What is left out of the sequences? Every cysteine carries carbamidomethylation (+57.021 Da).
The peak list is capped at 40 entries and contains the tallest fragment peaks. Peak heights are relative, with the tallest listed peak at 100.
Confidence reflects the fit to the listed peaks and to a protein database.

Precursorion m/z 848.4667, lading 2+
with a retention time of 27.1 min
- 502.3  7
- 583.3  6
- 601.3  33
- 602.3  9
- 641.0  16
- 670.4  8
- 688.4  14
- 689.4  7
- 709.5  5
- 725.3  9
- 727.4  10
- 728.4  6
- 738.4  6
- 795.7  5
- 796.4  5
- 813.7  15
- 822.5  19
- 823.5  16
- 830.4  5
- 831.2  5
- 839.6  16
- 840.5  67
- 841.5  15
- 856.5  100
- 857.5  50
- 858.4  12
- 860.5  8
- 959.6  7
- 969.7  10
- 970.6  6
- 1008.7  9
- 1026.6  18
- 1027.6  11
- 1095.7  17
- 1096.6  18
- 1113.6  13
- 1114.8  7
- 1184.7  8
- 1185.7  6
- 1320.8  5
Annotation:
856.5,y(10)
840.5,b(9)
857.5,y(10) isotope
601.3,y(7)
822.5,b(9)-H2O
1026.6,y(12)
1096.6,y(13)-NH3
1095.7,b(12)
839.6,p-H2O++
841.5,b(9) isotope
688.4,y(8)
1113.6,y(13)
1027.6,y(12) isotope
727.4,b(8)
969.7,y(11)
1008.7,b(11)
602.3,y(7) isotope
670.4,b(7)
1184.7,y(14)
1114.8,y(13) isotope
689.4,y(8) isotope
728.4,b(8) isotope
1185.7,y(14) isotope
970.6,y(11) isotope
1320.8,b(15)
709.5,b(8)-H2O
Assignment: EAVVLASGLPASPGAATGK, probability 90%
Modifications: none; Calculated mass: 1694.9203 Da; Precursor mass error: -0.9 ppm; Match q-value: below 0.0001; Order taken from the database: E1-L5, P10-A11, P13-A15, A16-K19

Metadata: Sample: Eubacterium limosum. Digested with trypsin. Spectra were acquired on Orbitrap Fusion. Low-resolution MS/MS; allow 0.5 m/z on fragment masses.